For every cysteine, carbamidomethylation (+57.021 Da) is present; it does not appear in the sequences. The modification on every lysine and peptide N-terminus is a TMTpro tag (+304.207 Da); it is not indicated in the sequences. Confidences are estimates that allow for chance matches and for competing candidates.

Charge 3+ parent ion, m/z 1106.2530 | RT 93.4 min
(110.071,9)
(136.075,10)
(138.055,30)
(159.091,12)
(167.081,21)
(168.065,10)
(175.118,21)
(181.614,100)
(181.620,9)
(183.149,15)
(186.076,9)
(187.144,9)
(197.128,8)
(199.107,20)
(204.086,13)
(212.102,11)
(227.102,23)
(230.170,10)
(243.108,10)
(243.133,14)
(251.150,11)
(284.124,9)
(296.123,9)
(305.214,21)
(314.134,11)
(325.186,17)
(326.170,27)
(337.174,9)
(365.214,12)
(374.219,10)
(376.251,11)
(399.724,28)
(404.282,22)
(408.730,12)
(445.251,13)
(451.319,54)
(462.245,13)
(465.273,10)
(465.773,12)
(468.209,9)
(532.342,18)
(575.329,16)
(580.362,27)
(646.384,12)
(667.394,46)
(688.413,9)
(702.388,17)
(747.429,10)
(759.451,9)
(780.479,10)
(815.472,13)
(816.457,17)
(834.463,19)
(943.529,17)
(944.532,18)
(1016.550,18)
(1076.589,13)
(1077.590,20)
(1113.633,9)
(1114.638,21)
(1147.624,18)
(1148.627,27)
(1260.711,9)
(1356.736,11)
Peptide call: VQNTSLEAIVQNASSDNQGIQLSAVQAAR
Posterior probability: 99%
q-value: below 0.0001; Protein's organism: Homo sapiens; Residues whose order the peaks leave open: L6-E7, V10-Q18, G19-I20, S23-V25, Q26-A28
Assigned peaks: 175.118 y1, 305.214 cleaved tag, 399.724 y8-NH3++, 404.282 b1, 445.251 y4, 532.342 b2, 646.384 b3, 702.388 y7, 747.429 b4, 815.472 y8, 816.457 b5-H2O, 834.463 b5, 943.529 y9, 944.532 y9 isotope, 1076.589 b7, 1113.633 y11, 1147.624 b8, 1260.711 b9

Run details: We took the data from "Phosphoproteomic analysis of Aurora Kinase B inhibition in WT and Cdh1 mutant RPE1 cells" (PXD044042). The origin of the sample is Homo sapiens. Experimental condition: strain: RPE1; material: cells; tmt mix: wild type and Cdh1 mutant, barasertib and untreated. Proteolysis: trypsin. Measured on Orbitrap Eclipse (HCD).